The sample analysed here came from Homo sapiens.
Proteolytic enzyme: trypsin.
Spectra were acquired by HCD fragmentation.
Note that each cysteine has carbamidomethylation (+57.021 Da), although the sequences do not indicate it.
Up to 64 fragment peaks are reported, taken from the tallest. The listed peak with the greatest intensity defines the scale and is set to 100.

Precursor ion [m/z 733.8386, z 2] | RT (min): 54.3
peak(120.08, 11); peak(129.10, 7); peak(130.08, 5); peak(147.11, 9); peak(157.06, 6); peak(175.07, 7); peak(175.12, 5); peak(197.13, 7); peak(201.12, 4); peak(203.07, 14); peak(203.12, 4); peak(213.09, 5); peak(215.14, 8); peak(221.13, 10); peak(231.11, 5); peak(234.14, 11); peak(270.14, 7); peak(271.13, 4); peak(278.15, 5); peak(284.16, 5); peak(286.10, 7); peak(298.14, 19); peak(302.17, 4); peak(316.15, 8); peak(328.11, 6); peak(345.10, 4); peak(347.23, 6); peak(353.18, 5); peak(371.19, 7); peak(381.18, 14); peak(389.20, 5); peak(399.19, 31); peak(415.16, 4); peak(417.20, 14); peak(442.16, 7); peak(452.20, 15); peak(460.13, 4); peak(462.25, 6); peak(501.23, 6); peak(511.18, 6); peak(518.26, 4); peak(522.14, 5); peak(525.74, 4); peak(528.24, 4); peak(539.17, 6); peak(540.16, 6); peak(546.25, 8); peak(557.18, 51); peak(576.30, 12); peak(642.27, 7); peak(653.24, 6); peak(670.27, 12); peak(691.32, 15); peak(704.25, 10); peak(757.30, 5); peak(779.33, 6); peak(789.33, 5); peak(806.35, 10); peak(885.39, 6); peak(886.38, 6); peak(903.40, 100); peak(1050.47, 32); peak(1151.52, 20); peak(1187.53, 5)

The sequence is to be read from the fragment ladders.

The precursor's neutral mass is 1465.663 Da, given m/z 733.8386 and charge 2+.

y-ion series, C-terminus onward, starting at 19.018 (water plus a proton):
y1 147.11: +128.09 = K
y2 234.14: +87.03 = S
y3 347.23: +113.09 = L/I
y4 462.25: +115.02 = D
y5 576.30: +114.05 = N
y6 691.32: +115.02 = D
y7 806.35: +115.03 = D
y8 903.40: +97.05 = P
y9 1050.47: +147.07 = F
y10 1151.52: +101.05 = T
What remains between the final y ion and the whole peptide (MH+)? 315.15 = an unresolved gap

The b ladder begins at 1.007 (a proton) and is read from the N-terminus:
b2 203.07: +202.06 = tentatively A + M, or D + S, order unknown
b3 316.15: +113.08 = L/I
b4 417.20: +101.05 = T

Sequence with mass gaps: <202.06>LTFPDDNDLSK. L is written for L/I.

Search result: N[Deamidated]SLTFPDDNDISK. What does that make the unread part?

Gap 202.06 -> N[Deamidated]S (202.059)
Calculated mass 1465.657 Da; observed 1465.663 Da.

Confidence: 99%
Marked peaks: 120.08 (F immonium); 129.10 (y1-H2O); 130.08 (y1-NH3); 147.11 (y1); 175.07 (a2); 197.13 (internal-LT-H2O); 201.12 (internal-SL); 203.07 (b2); 213.09 (internal-PD); 215.14 (internal-LT); 234.14 (y2); 284.16 (internal-SLT-H2O); 298.14 (b3-H2O); 302.17 (internal-SLT); 316.15 (b3); 328.11 (internal-PDD); 345.10 (internal-DDN); 347.23 (y3); 389.20 (a4); 399.19 (b4-H2O); 417.20 (b4); 442.16 (internal-PDDN); 452.20 (y8²⁺); 460.13 (internal-DDND); 462.25 (y4); 525.74 (y9²⁺); 546.25 (b5-H2O); 557.18 (internal-PDDND); 576.30 (y5); 670.27 (internal-PDDNDI); 691.32 (y6); 806.35 (y7); 885.39 (y8-H2O); 886.38 (y8-NH3); 903.40 (y8); 1050.47 (y9); 1151.52 (y10)